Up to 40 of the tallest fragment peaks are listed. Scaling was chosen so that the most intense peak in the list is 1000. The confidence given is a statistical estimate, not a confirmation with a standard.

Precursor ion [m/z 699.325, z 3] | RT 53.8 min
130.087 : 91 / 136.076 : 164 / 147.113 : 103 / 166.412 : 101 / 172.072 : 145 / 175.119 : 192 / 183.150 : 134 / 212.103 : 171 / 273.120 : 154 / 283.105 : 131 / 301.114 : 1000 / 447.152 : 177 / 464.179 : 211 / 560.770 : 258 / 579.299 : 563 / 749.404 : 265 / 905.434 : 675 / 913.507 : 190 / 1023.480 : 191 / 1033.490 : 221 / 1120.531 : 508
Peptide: [Carbamidomethyl]-NEYPLSQSPNC[Carbamidomethyl]GITTTEK [0.35] or anything else [0.65]
Peak assignments:
- y1-NH3, 130.087
- Imm-Y, 136.076
- y1, 147.113
- b1, 172.072
- int. PN, 212.103
- a2, 273.120
- b2-H2O, 283.105
- b2, 301.114
- b3-NH3, 447.152
- b3, 464.179
- y10++, 560.770
- y5, 579.299
- y7, 749.404
- y9, 1023.480
- y10, 1120.531

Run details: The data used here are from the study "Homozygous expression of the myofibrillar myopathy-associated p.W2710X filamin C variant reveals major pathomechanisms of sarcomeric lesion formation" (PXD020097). Derived from Mus musculus. Sample conditions: material: soleus muscle fiber sarcoplasm, laser-microdissected; extract: tryptic digest. Proteins were subjected to digestion with trypsin. Acquired on Q Exactive.